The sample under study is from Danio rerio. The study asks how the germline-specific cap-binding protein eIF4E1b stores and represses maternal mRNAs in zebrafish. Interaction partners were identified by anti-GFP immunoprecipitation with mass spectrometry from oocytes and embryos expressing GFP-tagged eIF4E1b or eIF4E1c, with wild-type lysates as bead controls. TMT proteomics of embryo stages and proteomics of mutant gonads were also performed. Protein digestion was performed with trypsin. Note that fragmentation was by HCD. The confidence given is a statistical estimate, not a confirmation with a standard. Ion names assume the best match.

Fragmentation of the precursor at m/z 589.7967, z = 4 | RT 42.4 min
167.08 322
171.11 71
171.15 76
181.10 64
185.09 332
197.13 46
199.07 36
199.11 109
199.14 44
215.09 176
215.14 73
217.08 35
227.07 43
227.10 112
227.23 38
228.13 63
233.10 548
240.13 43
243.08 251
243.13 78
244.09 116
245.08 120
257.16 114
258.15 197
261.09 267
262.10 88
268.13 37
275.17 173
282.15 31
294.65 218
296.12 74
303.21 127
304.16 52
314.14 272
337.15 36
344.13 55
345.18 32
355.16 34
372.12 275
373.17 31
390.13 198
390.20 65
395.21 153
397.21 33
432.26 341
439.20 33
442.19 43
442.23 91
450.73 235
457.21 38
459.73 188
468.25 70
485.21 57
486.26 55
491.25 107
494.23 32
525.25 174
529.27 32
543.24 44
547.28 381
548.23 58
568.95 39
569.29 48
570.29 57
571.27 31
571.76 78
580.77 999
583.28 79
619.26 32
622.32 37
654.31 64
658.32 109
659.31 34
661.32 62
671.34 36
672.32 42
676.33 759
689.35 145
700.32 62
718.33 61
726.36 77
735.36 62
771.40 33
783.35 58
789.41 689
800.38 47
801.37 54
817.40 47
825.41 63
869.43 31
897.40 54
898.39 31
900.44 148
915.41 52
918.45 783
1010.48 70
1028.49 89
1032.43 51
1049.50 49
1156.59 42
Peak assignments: y2+ +QK (275.17), y3+ +D (390.20), y4+ +T (491.25), y5++ +P (294.65), y6+ +T (689.35), y6++ (345.18), b2+ +ED (245.08), b3+ +K (373.17), b4+ +L (486.26), b6+ +DA (672.32), b7+ +E (801.37), b8+ +N (915.41), b9+ +I (1028.49), b10+ +K (1156.59), b13++ +PES (735.36), y2-H2O+ (257.16), y2-NH3+ (258.15), y5-H2O+ (570.29), y5-NH3+ (571.27), y6-H2O+ (671.34), y8-H2O+ (869.43), b2-H2O+ (227.07), b3-H2O+ (355.16), b4-H2O+ (468.25), b5-H2O+ (583.28), b6-H2O+ (654.31), b7-H2O+ (783.35), b8-H2O+ (897.40), b8-NH3+ (898.39), b9-H2O+ (1010.48), b13-H2O++ (726.36), b15-H2O++ (825.41), a2+ (217.08)
Leading candidate: EDKLDAENIKPESPTTPTDQK - 99%
Chemical formula: C99H162N26O40; Calculated monoisotopic mass: 2355.1442 Da; Precursor mass error: +5.7 ppm; Intensity explained: 19%; Bonds covered: 14 of 20; From protein: Eukaryotic translation initiation factor 4 gamma 1-like isoform X1 (eif4g1b, A0AC58HE06); Position in protein: 640-660; Taxon: Danio rerio; Observed mass: 2355.158 Da; Residues the ladder does not order: E1-D2, D5-A6, P11-S13, P14-T15, Q20-K21